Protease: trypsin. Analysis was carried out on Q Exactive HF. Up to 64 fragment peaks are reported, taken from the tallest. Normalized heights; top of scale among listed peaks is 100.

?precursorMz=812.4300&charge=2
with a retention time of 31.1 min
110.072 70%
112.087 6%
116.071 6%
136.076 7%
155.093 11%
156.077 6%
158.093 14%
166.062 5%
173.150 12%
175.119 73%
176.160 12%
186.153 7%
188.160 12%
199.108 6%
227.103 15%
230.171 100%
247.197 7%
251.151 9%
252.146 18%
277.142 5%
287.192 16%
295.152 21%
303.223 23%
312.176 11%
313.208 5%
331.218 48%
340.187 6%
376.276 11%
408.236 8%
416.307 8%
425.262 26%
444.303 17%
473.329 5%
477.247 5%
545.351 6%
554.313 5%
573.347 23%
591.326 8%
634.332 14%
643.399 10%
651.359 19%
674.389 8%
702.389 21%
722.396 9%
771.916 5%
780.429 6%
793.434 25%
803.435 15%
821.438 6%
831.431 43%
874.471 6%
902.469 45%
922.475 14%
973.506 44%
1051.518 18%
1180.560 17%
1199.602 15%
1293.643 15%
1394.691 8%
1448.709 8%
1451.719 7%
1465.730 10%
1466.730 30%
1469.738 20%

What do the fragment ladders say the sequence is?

Taking the precursor at m/z 812.4300 with its charge of 2+, we get a neutral mass of 1622.845 Da.

From a start of water plus a proton (19.018), the y ions read from the C-terminal end:
y1 175.119: +156.101 = R
y2 312.176: +137.057 = H
y3 425.262: +113.086 = L/I
y5 651.359: +226.097 = a gap that fits E + P (order open)
y6 722.396: +71.037 = A
y7 793.434: +71.038 = A
y8 922.475: +129.041 = E
y9 1051.518: +129.043 = E
y10 1180.560: +129.042 = E
y11 1293.643: +113.083 = L/I
Step from the final y ion to the whole peptide (MH+): 330.21 = T with the terminal +229.16

The b series goes from the N-terminus, and its starting value is a proton (1.007):
b1 331.218: +330.211 = T with the terminal +229.16
b2 444.303: +113.085 = L/I
b3 573.347: +129.044 = E
b4 702.389: +129.042 = E
b5 831.431: +129.042 = E
b6 902.469: +71.038 = A
b7 973.506: +71.037 = A
b9 1199.602: +226.096 = a gap that fits E + P (order open)
MH+ minus water minus the last b ion: 406.24 = an unresolved gap

So far the sequence reads [TMT6plex]-TLEEEAA<226.096>LHR, with masses in place of the unread parts. L is written for L/I.

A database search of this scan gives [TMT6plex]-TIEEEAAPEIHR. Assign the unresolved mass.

- PE: calculated 226.095, observed 226.096
Its calculated mass is 1622.847 Da, and the precursor gives 1622.845.

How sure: probable, 90%
Interpreted peaks: 175.119 [y1 +R] | 312.176 [y2 +H] | 425.262 [y3 +I] | 651.359 [y5 +PE] | 722.396 [y6 +A] | 793.434 [y7 +A] | 922.475 [y8 +E] | 1051.518 [y9 +E] | 1180.560 [y10 +E] | 1293.643 [y11 +I] | 331.218 [b1 +[TMT6plex]-T] | 444.303 [b2 +I] | 573.347 [b3 +E] | 702.389 [b4 +E] | 831.431 [b5 +E] | 902.469 [b6 +A] | 973.506 [b7 +A] | 1199.602 [b9 +PE] | 158.093 [y1-NH3] | 295.152 [y2-NH3] | 408.236 [y3-NH3] | 634.332 [y5-NH3] | 303.223 [a1] | 416.307 [a2] | 545.351 [a3] | 674.389 [a4] | 803.435 [a5] | 874.471 [a6] | 199.108 [int(PE-CO)] | 227.103 [int(PE)] | 251.151 [int(IH)] | 340.187 [int(PEI)] | 477.247 [int(PEIH)] | 110.072 [Imm-H] | 112.087 [Imm-R-NH3] | 230.171 [intact tag]